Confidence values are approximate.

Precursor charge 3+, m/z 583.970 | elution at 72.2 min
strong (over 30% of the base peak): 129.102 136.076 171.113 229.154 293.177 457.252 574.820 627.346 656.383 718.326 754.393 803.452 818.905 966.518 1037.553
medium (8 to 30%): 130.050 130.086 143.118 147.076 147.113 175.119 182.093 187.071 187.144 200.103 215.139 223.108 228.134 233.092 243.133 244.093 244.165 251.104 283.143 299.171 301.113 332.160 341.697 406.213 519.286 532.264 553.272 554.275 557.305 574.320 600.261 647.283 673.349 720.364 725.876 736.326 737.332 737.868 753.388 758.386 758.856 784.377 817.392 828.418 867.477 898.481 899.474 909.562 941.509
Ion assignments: 147.113 y1 +K | 293.177 y5 2+ | 656.383 y6 +A | 803.452 y7 +F | 966.518 y8 +Y | 1037.553 y9 +A | 725.876 y13 2+ | 818.905 y15 2+ +GE | 171.113 b2 +LG | 600.261 b6 | 784.377 b8 +LA | 129.102 y1-H2O | 130.086 y1-NH3 | 143.118 a2 | 244.093 int(GEG) | 299.171 int(NLA) | 301.113 int(GEN) | 136.076 immonium Y
Candidates:
* LGEGENLAYFAPANRK, 99%
Mods: none | Monoisotopic mass: 1748.8846 Da | Explained intensity: 43% | Cleavages seen: 10 of 15 | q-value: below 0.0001 | Protein: SCP domain-containing protein (NEMVEDRAFT_v1g79411, A7RF72)

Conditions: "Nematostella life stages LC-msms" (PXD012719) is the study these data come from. Sample: Nematostella vectensis. Digestion of the proteins employed trypsin. The measurements used Q Exactive as the mass spectrometer and HCD for fragmentation.